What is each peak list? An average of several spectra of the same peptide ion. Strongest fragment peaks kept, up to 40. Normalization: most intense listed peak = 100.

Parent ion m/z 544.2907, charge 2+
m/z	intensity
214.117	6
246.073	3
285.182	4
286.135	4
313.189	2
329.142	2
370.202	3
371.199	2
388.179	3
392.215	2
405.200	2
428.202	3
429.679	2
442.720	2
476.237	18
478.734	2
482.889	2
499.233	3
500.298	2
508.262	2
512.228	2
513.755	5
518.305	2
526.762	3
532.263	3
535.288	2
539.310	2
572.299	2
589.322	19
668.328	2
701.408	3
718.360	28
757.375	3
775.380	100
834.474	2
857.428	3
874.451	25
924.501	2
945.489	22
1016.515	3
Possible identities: {"AAAVGELATER": "99%"}
Molecular formula: C45H78N14O17 | Calculated mass: 1086.5669 Da | Residues whose order the peaks leave open: T9-R11
Peak identities:
y3	405.20
y4	476.24
y5	589.32
y6	718.36
y7	775.38
y8	874.45
y9	945.49
y10	1016.52
b3	214.12
b4	313.19
b5	370.20
b6	499.23
y3-NH3	388.18
y5-NH3	572.30
y7-H2O	757.38
y8-NH3	857.43
p-H2O^2	535.29
internal-VGE	286.14

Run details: Species of origin: Zea mays. The technique used to fragment the peptides was CID.